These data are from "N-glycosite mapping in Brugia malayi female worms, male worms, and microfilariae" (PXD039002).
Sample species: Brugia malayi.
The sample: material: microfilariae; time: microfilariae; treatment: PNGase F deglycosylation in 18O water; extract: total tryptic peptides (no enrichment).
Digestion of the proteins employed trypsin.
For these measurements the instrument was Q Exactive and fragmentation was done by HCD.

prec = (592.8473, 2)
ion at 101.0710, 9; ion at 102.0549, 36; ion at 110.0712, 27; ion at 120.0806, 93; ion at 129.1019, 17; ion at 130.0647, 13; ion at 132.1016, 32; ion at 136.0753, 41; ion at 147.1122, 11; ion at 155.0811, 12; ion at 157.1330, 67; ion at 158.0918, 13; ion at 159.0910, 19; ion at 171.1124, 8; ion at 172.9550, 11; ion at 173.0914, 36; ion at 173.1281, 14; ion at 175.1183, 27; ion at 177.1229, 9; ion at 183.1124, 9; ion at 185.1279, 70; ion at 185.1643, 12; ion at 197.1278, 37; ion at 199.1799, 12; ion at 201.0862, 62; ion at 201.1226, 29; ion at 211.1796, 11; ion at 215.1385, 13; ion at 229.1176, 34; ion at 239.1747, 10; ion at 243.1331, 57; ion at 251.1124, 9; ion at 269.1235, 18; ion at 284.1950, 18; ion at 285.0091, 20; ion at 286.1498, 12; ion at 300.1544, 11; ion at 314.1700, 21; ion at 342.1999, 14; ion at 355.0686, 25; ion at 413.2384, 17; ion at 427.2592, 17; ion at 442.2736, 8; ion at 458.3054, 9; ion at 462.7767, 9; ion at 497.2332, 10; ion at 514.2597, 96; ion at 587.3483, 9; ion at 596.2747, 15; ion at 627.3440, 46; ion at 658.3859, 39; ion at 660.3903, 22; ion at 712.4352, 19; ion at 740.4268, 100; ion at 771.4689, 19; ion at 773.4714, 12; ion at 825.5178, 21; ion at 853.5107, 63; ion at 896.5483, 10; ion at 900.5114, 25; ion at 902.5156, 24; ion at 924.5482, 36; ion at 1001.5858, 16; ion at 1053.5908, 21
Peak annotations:
  132.1016 y1
  286.1498 b2
  514.2597 b4
  627.3440 b5
  740.4268 b6
  853.5107 b7
  427.2592 b7 2+
  924.5482 b8
  462.7767 b8 2+
  1053.5908 b9
  243.1331 y2-H2O
  314.1700 y3-H2O
  269.1235 b2-NH3
  497.2332 b4-NH3
  102.0549 a1
  712.4352 a6
  825.5178 a7
  896.5483 a8
  342.1999 internal LDI
Candidates:
1. ERLDILIAEL (almost certain, 98%)
Precursor error: -1.0 ppm; Bonds covered: 7 of 9; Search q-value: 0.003; Protein match: Proteasome subunit alpha type (bma-pas-5, A0A0K0IYH9); Order taken from the database: E1-R2, L3-D4